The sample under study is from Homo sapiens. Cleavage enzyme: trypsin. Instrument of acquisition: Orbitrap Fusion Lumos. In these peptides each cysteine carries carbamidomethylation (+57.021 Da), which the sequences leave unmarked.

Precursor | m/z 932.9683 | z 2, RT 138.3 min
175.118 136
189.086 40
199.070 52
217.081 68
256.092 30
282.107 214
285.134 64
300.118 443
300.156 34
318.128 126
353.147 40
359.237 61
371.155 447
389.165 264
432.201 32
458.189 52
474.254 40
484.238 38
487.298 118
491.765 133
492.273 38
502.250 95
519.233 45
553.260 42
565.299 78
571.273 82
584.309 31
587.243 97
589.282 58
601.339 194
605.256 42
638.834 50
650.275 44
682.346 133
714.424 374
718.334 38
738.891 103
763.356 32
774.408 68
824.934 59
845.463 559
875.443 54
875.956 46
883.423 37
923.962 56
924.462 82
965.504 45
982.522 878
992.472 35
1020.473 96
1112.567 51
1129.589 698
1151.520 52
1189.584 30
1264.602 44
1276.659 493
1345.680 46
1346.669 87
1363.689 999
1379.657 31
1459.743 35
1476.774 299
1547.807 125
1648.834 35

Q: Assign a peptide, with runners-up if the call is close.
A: DTTALSFFHMLNGAALR
ID confidence: 0.99

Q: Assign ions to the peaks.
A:
175.12 → y1
359.24 → y3
487.30 → y5
601.34 → y6
714.42 → y7
845.46 → y8
982.52 → y9
491.77 → y9++
1129.59 → y10
565.30 → y10++
1276.66 → y11
638.83 → y11++
1363.69 → y12
682.35 → y12++
1476.77 → y13
738.89 → y13++
1547.81 → y14
774.41 → y14++
824.93 → y15++
217.08 → b2
318.13 → b3
389.17 → b4
502.25 → b5
589.28 → b6
883.42 → b8
1020.47 → b9
1151.52 → b10
1264.60 → b11
718.33 → b13++
584.31 → y6-NH3
965.50 → y9-NH3
1112.57 → y10-NH3
1345.68 → y12-H2O
1346.67 → y12-NH3
1459.74 → y13-NH3
199.07 → b2-H2O
300.12 → b3-H2O
371.16 → b4-H2O
484.24 → b5-H2O
571.27 → b6-H2O
189.09 → a2
474.25 → a5
923.96 → prec-H2O++
924.46 → prec-NH3++
285.13 → int(FH)
432.20 → int(FFH)
519.23 → int(SFFH)